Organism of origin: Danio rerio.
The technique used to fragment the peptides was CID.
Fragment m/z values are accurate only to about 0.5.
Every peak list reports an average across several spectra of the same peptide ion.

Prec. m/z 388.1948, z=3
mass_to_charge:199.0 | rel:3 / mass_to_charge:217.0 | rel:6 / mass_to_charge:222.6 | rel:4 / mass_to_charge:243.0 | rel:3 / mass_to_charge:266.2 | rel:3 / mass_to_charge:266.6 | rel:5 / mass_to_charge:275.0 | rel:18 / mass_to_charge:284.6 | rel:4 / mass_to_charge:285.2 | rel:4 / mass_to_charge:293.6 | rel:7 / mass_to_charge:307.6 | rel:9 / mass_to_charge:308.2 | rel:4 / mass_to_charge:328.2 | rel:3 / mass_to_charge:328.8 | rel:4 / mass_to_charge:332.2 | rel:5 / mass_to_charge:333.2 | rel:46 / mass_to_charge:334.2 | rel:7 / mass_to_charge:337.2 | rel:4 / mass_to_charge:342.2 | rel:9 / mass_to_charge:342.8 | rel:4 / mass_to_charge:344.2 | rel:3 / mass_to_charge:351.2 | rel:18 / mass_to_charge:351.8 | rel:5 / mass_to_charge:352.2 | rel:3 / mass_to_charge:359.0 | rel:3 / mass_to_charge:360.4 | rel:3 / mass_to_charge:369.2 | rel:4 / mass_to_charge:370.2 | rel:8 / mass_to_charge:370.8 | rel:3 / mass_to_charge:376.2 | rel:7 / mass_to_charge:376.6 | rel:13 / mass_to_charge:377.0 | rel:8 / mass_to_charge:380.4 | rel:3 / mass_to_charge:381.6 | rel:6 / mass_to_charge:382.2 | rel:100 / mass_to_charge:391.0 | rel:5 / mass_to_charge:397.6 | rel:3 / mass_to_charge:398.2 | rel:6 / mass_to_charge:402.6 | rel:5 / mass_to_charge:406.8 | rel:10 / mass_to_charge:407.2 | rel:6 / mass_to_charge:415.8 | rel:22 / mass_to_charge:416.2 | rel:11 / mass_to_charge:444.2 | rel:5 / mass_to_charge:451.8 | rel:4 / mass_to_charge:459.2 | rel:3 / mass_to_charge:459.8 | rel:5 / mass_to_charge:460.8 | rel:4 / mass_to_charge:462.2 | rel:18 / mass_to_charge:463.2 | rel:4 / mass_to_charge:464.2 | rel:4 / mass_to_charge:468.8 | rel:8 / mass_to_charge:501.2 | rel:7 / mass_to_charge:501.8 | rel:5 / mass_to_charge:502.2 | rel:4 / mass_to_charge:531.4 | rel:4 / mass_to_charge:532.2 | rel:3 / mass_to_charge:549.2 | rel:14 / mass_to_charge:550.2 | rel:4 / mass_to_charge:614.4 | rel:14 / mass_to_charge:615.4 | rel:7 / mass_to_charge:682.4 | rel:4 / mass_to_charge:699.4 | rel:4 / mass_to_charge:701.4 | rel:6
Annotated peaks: {"y3 +GTR": 333.2, "y4 +E": 462.2, "y5 +S": 549.2, "y5++": 275.0, "b4": 501.2, "b5 +L": 614.4, "b5++": 307.6, "b6 +S": 701.4, "b6++": 351.2, "b7++ +E": 415.8, "b6-H2O++": 342.2, "b7-H2O++": 406.8, "precursor-H2O+++": 382.2, "y4 iso1": 463.2, "y5 iso1": 550.2, "b5 iso1": 615.4}
Possible sequences: {"NKEELSEGTR": "near certain, 99%"}
Modified residues: none
Formula: C46H79N15O20
Calculated monoisotopic mass: 1161.5626 Da
Share of listed intensity explained: 57%
Source protein: Trimeric intracellular cation channel type A (tmem38a, Q6P2T0)
Organism: Danio rerio